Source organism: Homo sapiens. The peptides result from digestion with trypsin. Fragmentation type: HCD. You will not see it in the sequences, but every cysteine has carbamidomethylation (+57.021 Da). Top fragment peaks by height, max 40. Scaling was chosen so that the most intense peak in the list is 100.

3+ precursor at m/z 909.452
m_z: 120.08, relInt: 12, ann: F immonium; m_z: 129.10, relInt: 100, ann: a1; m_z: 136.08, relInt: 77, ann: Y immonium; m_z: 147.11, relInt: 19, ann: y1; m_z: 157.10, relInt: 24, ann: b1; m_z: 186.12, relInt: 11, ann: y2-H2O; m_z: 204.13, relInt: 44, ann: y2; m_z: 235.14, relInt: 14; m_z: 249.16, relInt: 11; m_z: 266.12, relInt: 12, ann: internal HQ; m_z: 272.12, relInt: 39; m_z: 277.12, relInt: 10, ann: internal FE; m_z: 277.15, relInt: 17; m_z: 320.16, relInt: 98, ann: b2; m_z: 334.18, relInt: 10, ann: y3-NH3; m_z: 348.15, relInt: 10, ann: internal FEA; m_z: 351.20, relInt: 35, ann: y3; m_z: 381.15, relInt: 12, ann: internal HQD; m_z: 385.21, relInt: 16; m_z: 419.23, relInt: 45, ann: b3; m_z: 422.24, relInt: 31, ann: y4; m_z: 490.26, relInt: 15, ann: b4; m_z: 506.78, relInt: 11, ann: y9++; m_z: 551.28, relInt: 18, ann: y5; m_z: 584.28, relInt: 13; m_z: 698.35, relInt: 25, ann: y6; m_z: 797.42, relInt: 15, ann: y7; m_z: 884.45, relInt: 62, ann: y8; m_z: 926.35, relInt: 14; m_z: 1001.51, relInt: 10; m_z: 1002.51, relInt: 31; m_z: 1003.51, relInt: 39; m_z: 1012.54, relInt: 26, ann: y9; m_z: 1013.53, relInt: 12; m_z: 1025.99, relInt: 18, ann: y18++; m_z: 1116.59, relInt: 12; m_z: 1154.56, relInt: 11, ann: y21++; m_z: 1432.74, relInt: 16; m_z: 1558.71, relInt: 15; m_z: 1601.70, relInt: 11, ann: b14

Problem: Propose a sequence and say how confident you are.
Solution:
1. [+43.0058]-IYVASVHQDLSDDDIKSVFEAFGK 99%

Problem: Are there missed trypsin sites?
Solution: 1 (after K16).

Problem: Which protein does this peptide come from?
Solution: Poly(U)-binding-splicing factor PUF60 (PUF60, Q9UHX1), residues 228 to 251.

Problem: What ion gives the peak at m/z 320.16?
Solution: The peak at m/z 320.16 comes from b2, that is, the first 2 residues (IY), charge 1+.

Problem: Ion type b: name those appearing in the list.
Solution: b1, b2, b3, b4 and b14.